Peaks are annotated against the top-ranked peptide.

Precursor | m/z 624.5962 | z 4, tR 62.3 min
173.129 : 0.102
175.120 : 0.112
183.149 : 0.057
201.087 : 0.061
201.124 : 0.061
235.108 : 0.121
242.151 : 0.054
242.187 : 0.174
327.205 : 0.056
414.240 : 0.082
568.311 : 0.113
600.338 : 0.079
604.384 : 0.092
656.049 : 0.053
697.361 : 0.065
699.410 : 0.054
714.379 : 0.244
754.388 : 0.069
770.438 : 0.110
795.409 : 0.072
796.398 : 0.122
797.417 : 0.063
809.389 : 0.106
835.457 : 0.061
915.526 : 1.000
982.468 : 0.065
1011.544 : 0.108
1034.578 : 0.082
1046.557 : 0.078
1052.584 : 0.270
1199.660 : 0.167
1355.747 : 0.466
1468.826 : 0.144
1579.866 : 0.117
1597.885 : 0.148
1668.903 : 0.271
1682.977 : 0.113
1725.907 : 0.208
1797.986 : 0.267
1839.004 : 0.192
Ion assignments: 173.129: internal IS-CO, 175.120: y1, 201.087: internal AE, 201.124: internal IS, 242.151: internal AGI, 242.187: a2, 327.205: b3, 414.240: b4, 568.311: b6-H2O, 600.338: y10 2+, 604.384: y5, 714.379: b8, 915.526: y8, 1034.578: y9-H2O, 1052.584: y9, 1199.660: y10, 1355.747: y12, 1468.826: y13, 1579.866: y14-H2O, 1597.885: y14, 1668.903: y15, 1839.004: y17
Suggested sequence: (+57.02)-VLGSATAGIAEIGVFHPVDTISKR (likely, 75%)
Observed mass: 2494.356 Da

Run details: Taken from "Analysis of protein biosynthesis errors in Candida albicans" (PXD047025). The analysed material came from Candida albicans. Sample conditions: strain: T0; genotype: wild type; material: cells; medium: YPD; time: exponential phase (OD 1.0-1.5). Protease for the digest: trypsin. Recorded on Q Exactive.